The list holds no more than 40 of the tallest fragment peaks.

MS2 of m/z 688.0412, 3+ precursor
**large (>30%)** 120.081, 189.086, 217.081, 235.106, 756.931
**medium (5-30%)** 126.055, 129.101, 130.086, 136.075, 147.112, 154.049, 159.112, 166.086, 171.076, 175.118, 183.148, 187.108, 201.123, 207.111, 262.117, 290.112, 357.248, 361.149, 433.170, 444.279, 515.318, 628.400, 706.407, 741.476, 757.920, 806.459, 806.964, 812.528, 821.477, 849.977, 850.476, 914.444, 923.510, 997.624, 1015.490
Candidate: SEFSVTDDAIK(cam)ALIASPLK (medium); alternatively SEFSVTD(cam)DAIKALIASPLK (very low); alternatively SEFSVTDD(cam)AIKALIASPLK (very low)
The peaks do not settle the modification site.
From protein: Proliferation-associated protein A (prlA, Q1ZXG4) | Protein positions: 348-366 | Taxon: Dictyostelium discoideum
Ion assignments (first sequence):
imm(F): 120.081
y1-18: 129.101
y1-17: 130.086
y1: 147.112
int. SV-28: 159.112
int. SV: 187.108
a2: 189.086
int. VT: 201.123
int. FS-28: 207.111
b2: 217.081
int. FS: 235.106
y3: 357.248
b4-18: 433.170
y4: 444.279
y5: 515.318
y6: 628.400
y13(2+): 706.407
y7: 741.476
y14(2+): 756.931
y15(2+): 806.459
y8: 812.528
y16(2+): 849.977
y16(2+) isotope: 850.476
y17(2+): 923.510
y9: 997.624

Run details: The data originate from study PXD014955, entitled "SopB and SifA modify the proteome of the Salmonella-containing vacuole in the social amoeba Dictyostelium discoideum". Species listed for the study: Dictyostelium discoideum and Salmonella enterica subsp. enterica serovar Typhimurium str. 14028S. Sample details: fraction: gel slice 6. The peptides come from proteins digested with trypsin. How were the spectra acquired? On Q Exactive, using HCD.